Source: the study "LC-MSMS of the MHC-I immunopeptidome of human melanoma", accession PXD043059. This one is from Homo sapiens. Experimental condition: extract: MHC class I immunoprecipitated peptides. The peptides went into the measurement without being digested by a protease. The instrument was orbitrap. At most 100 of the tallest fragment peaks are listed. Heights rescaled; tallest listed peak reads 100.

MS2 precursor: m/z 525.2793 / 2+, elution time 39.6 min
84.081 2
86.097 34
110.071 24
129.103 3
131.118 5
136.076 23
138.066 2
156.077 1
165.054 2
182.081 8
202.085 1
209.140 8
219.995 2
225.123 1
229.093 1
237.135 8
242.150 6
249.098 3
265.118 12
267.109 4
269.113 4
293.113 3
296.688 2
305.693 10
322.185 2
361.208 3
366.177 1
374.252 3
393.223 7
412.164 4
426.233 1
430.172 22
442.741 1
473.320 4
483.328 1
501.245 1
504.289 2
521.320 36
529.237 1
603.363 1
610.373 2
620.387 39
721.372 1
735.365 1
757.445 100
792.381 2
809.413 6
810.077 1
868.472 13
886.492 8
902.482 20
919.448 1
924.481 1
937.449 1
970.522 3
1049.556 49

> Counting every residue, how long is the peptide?
8 residues in total.

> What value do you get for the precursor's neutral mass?
Taking the proton mass 1.00728 off the m/z and then multiplying by 2 gives 1048.544 Da.

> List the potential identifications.
YEHVKARF - 0.99

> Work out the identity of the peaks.
84.081: immonium K-NH3
110.071: immonium H
136.076: immonium Y
209.140: int. HV-CO
237.135: int. HV
249.098: int. EH-H2O
265.118: a2
267.109: int. EH
293.113: b2
322.185: y2
366.177: int. EHV
393.223: y3
412.164: b3-H2O
430.172: b3
442.741: b7^2
501.245: a4
504.289: y4-NH3
521.320: y4
529.237: b4
603.363: y5-NH3
620.387: y5
757.445: y6
868.472: y7-H2O
886.492: y7
1049.556: p

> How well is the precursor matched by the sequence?
The error is -1.3 ppm relative to the theoretical m/z of 525.2800.

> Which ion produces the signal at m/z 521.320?
m/z 521.320 corresponds to y4, i.e. the last 4 residues (KARF), charge 1+.

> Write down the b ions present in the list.
b2, b3, b4 and b7.

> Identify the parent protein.
Melanophilin (MLPH, Q9BV36), residues 122 to 129.